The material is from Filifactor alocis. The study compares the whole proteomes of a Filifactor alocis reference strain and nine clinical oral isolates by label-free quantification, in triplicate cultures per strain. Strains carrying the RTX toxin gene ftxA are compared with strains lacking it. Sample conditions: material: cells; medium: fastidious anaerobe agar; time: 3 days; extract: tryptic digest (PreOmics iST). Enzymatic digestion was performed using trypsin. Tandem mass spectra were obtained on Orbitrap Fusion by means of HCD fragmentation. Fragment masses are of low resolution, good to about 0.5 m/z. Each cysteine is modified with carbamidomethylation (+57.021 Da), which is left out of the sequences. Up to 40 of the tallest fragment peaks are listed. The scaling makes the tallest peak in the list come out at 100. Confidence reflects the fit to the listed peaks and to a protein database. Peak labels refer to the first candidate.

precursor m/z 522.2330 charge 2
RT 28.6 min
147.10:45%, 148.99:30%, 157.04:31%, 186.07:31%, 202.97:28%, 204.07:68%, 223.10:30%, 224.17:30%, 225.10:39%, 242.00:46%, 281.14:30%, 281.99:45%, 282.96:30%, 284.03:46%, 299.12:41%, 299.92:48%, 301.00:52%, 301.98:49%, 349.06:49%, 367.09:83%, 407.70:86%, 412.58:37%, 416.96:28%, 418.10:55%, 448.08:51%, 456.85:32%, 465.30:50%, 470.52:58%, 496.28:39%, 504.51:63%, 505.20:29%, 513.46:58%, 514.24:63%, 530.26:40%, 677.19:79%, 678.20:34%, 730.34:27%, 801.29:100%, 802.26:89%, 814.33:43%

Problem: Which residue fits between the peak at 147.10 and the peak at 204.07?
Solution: Between the peaks lies a gap of 56.97, matching glycine (G), for which the residue mass is 57.02.

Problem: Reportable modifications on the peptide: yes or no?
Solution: None to report.

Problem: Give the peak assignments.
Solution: 147.10 is y1 +K; 204.07 is y2 +G; 530.26 is y4 +YY; 814.33 is y6 +HF; 407.70 is y6²⁺; 465.30 is y7²⁺ +D; 514.24 is b4; 186.07 is y2-H2O; 349.06 is b3-H2O or y3-H2O; 367.09 is b3 or y3; 677.19 is y5 or b5; 513.46 is parent-H2O²⁺

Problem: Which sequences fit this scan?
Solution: NDHFYYGK
Confidence: very strong
Also possible: n/a

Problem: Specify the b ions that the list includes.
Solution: b4.